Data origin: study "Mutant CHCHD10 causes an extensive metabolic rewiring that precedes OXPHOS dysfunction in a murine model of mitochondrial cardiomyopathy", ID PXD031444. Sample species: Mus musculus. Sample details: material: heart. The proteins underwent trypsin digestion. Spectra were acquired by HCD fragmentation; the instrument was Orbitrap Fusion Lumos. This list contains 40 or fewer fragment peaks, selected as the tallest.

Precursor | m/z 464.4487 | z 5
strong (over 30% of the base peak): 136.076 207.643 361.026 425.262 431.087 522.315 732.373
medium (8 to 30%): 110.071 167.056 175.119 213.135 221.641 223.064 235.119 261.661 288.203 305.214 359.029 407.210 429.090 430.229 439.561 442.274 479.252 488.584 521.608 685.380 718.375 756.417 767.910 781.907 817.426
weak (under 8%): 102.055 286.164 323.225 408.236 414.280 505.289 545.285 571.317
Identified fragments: immonium E (102.055) | immonium H (110.071) | immonium Y (136.076) | y(1) (175.119) | y(3)²⁺ (213.135) | b(1)²⁺ (221.641) | PH internal (235.119) | y(4)²⁺ (261.661) | b(2)²⁺ (286.164) | y(2) (288.203) | cleaved tag (305.214) | b(7)³⁺ (407.210) | y(3)-NH3 (408.236) | a(1) (414.280) | y(3) (425.262) | b(8)³⁺ (439.561) | b(1) (442.274) | b(9)³⁺ (488.584) | y(4)-NH3 (505.289) | b(10)³⁺ (521.608) | y(4) (522.315) | b(11)³⁺ (545.285) | b(2) (571.317) | y(5) (685.380) | b(9)²⁺ (732.373) | y(6) (756.417) | b(10)²⁺ (781.907) | b(11)²⁺ (817.426)
Best match: (+304.21)-HEEHERPPFVAYPHLR
Chance of being right: 99%
Chemical formula: C100[13C]7H157N29[15N]2O27
Calculated mass: 2317.2041 Da
Intensity explained: 65%
Cleavages seen: 11 of 15
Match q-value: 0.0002
From protein: Cytochrome c oxidase subunit 6A1, mitochondrial (Cox6a1, P43024)
Protein positions: 65-80